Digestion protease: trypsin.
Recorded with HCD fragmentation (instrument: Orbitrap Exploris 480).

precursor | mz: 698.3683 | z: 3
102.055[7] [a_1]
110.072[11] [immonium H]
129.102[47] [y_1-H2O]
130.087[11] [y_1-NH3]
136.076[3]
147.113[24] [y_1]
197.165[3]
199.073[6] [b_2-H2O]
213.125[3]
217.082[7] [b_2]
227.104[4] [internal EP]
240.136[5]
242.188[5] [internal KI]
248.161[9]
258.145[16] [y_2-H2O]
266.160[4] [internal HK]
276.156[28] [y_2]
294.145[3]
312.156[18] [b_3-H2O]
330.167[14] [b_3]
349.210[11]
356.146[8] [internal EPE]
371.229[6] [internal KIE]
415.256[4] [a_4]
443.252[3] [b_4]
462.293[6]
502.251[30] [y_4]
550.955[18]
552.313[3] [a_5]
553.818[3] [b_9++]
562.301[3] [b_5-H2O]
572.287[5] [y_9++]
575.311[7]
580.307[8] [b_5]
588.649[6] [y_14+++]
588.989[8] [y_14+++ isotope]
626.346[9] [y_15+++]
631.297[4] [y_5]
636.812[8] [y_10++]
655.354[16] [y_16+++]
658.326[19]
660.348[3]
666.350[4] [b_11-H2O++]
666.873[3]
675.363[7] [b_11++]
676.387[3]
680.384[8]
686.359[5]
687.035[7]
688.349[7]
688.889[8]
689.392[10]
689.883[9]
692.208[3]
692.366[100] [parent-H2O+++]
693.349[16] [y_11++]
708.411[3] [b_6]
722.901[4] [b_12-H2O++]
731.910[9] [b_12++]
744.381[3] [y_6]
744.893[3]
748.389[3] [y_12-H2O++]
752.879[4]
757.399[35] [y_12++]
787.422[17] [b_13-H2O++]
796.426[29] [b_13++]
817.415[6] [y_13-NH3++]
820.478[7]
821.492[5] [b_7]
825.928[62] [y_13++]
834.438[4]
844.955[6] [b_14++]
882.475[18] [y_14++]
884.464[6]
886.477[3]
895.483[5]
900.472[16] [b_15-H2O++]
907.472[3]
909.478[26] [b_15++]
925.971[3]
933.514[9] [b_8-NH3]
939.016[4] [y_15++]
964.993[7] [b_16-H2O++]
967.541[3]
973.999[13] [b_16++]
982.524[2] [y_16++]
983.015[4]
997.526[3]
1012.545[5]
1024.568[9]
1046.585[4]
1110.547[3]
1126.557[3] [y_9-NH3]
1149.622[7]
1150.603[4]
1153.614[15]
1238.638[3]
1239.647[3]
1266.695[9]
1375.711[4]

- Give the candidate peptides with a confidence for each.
  ESLIHKIERNEIEPEEK
Reliability: 99%
Competing matches: none in contention